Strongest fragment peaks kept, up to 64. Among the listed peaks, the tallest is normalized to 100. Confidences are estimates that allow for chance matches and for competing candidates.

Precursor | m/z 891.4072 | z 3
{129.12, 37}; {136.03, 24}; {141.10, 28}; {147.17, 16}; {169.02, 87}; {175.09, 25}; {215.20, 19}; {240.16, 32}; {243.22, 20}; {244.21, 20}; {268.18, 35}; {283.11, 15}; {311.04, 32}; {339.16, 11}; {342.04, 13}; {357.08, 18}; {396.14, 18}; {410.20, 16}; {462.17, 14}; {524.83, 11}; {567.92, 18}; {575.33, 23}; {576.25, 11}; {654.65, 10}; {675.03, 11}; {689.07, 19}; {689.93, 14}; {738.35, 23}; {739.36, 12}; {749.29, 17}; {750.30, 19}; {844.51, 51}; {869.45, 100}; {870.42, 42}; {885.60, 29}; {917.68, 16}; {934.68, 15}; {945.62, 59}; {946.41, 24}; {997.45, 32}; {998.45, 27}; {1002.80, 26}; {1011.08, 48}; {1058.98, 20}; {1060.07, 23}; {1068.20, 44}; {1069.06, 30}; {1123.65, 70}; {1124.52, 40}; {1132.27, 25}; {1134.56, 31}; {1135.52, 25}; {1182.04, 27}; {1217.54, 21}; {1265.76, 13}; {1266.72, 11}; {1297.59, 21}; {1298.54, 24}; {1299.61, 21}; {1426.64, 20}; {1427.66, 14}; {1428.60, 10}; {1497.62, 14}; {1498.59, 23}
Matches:
- AAPAVQNMFNMAEYHQMYLGTER	very strong
Explained intensity: 47% | Bond coverage: 17 of 22 | Precursor neutral mass: 2671.200 Da | Order taken from the database: F9-M11, G20-E22
Fragment annotation: imm Y 136.03 | y1 175.09 | b3 240.16 | b4 311.04 | b5 410.20 | y4 462.17 | y9^2 567.92 | y5 575.33 | y5 iso1 576.25 | y6 738.35 | y6 iso1 739.36 | y12^2 or y18-H2O^3 749.29 | y7 869.45 | y7 iso1 870.42 | parent-H2O^3 885.60 | y15^2 945.62 | y8 997.45 | y16^2 1011.08 | y17-H2O^2 1058.98 | y17^2 1068.20 | y18^2 1132.27 | y9 1134.56 | y9 iso1 1135.52 | y21^2 1265.76 | y10 1297.59 | y11 1426.64 | y11 iso1 1427.66 | y12 1497.62

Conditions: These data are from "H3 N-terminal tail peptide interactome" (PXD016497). organism=Xenopus laevis. Digestion: trypsin. Which instrument and fragmentation? Orbitrap Fusion and HCD. Fragment m/z values are accurate only to about 0.5.